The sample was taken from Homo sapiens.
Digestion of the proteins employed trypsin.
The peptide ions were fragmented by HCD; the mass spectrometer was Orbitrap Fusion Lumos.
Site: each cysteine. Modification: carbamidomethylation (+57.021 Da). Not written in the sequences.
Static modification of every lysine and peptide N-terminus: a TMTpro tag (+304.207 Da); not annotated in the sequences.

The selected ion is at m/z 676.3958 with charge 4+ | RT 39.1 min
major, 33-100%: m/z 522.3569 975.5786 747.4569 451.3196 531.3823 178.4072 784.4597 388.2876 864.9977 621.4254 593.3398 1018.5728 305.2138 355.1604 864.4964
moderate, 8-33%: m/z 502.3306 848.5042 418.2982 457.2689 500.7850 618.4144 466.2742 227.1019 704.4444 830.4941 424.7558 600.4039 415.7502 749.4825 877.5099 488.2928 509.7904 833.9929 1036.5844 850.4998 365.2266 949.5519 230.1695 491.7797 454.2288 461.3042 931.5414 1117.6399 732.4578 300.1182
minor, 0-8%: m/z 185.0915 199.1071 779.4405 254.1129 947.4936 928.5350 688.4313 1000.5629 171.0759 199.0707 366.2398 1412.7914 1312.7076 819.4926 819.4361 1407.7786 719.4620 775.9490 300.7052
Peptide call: LISETTSVCKPEQVAK (prob. 99%)
Taxon: Homo sapiens
Precursor neutral mass: 2701.554 Da
Order not fixed by the main ion series: P11-E12
Peak identities:
ion	m/z
internal PE-CO	199.1071
internal PE	227.1019
cleaved tag	305.2138
internal PEQ	355.1604
b1	418.2982
y1	451.3196
internal PEQV	454.2288
y6^2+	488.2928
y2	522.3569
b2	531.3823
internal CK	593.3398
b3-H2O	600.4039
b3	618.4144
y3	621.4254
y7^2+	704.4444
a4	719.4620
y4-NH3	732.4578
b4	747.4569
y4	749.4825
y8-NH3^2+	775.9490
internal SVCK	779.4405
y8^2+	784.4597
internal CKPE	819.4361
b5-H2O	830.4941
y9^2+	833.9929
b5	848.5042
b10^2+	864.4964
b10^2+ iso1	864.9977
y10^2+	877.5099
b6-H2O	931.5414
b6	949.5519
y6	975.5786
b7-H2O	1018.5728
b7	1036.5844
b8-H2O	1117.6399